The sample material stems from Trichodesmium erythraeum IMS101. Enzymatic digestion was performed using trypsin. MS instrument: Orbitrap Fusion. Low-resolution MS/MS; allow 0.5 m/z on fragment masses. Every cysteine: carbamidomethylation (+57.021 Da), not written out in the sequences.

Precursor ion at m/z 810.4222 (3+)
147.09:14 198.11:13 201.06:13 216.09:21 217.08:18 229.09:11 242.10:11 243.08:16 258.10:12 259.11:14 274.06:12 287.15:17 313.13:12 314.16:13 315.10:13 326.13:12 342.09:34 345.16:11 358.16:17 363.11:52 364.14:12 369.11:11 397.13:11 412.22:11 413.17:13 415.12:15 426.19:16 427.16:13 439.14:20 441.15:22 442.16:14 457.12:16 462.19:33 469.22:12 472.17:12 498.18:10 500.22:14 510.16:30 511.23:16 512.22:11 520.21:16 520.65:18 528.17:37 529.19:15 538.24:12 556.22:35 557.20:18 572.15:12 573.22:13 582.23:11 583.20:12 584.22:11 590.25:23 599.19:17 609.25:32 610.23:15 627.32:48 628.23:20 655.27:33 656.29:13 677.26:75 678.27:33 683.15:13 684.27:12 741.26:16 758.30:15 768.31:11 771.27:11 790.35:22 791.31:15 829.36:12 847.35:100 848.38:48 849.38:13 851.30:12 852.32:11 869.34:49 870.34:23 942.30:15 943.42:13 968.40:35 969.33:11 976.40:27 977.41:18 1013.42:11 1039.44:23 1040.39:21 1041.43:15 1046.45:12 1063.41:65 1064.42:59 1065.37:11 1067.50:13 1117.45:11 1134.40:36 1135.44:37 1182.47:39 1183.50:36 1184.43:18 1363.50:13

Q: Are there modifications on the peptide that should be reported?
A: No, nothing to report.

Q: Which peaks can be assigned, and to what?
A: 847.35 is y8; 677.26 is y6; 1063.41 is y10; 363.11 is y3; 869.34 is b11; 627.32 is b8; 848.38 is y8 isotope; 1182.47 is b14; 528.17 is b7; 1183.50 is b14 isotope; 1134.40 is y11; 968.40 is b12; 462.19 is y4; 678.27 is y6 isotope; 609.25 is b8-18; 510.16 is b7-18; 976.40 is y9; 870.34 is b11 isotope; 590.25 is y5; 790.35 is y7; 216.09 is b3; 628.23 is b8 isotope; 977.41 is y9 isotope; 358.16 is b5; 741.26 is b10; 415.12 is b6; 529.19 is b7 isotope; 610.23 is b8-18 isotope; 147.09 is y1; 500.22 is a7; 1067.50 is b13; 573.22 is y5-17; 1046.45 is y10-17; 364.14 is y3 isotope; 258.10 is y2-18; 829.36 is y8-18; 1117.45 is y11-17; 397.13 is b6-18; 969.33 is b12 isotope

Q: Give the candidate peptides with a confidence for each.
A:
1) ASGAAGLVGGQVVDLASEGISQVSEK - 0.99

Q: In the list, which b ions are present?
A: b3, b5, b6, b7, b8, b10, b11, b12, b13 and b14.

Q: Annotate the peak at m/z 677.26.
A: m/z 677.26 corresponds to y6, i.e. the last 6 residues (SQVSEK), charge 1+.

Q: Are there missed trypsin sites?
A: No missed sites.

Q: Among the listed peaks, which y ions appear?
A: y1, y3, y4, y5, y6, y7, y8, y9, y10 and y11.